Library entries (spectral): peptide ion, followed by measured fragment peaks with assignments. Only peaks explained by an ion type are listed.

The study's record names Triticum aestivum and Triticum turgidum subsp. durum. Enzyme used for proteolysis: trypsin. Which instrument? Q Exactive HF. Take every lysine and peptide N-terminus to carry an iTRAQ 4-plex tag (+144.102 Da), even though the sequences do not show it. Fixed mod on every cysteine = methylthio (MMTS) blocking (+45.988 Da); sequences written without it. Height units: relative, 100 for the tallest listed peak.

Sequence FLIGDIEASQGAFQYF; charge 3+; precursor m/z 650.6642
[101.0702,8] imm. Q
[102.0551,13] imm. E
[120.0806,75] imm. F
[136.0753,69] imm. Y
[145.1088,5] cleaved tag
[159.0764,3] int. AS
[166.0858,26] y1
[186.0870,4] int. QG
[216.0962,5] int. SQ
[219.1112,3] int. AF
[243.1324,3] int. IE
[257.1224,4] int. QGA
[273.1188,4] int. SQG
[276.1319,14] int. FQ
[292.1780,7] b1
[329.1479,11] y2
[405.2598,14] b2
[518.3462,27] b3
[575.3623,8] b4
[690.3914,100] b5
[803.4771,36] b6
[932.5223,46] b7
[1003.5472,13] b8
[1072.5710,5] b9-H2O
[1257.6479,16] b11-H2O
[1275.6663,21] b11
Confidence: 99%